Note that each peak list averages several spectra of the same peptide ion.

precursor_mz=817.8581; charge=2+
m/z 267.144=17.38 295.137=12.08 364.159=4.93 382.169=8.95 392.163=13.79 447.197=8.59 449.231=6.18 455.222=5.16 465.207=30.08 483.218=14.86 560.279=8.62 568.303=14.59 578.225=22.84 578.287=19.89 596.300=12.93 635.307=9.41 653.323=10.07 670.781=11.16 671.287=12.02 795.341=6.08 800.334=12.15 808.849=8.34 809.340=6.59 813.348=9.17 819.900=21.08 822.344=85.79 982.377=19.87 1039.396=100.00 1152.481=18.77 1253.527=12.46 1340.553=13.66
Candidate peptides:
1. FFSTIGC[+57.0215]PFGEGC[+57.0215]R, probability 0.99
Mods: carbamidomethylation on C7 and carbamidomethylation on C13; Chemical formula: C72H103N19O21S2; Theoretical neutral mass: 1633.7017 Da; Matched intensity: 91%; Order taken from the database: P8-F9, G10-E11, G12-R14
Peak assignments: 392.163: y3 +GC[+57.0215]R, 578.225: y5 +GE, 822.344: y7 +PF, 982.377: y8 +C[+57.0215], 1039.396: y9 +G, 1152.481: y10 +I, 1253.527: y11 +T, 1340.553: y12 +S, 670.781: y12²⁺, 295.137: b2 +FF, 382.169: b3 +S, 483.218: b4 +T, 596.300: b5 +I, 653.323: b6 +G, 813.348: b7 +C[+57.0215], 364.159: b3-H2O, 465.207: b4-H2O, 578.287: b5-H2O, 635.307: b6-H2O, 795.341: b7-H2O, 267.144: a2, 455.222: a4, 568.303: a5, 808.849: prec-H2O²⁺, 809.340: prec-NH3²⁺, 449.231: int(FSTI), 671.287: y12²⁺ isotope

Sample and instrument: Sample source (organism): Zea mays. Spectra were acquired by CID fragmentation.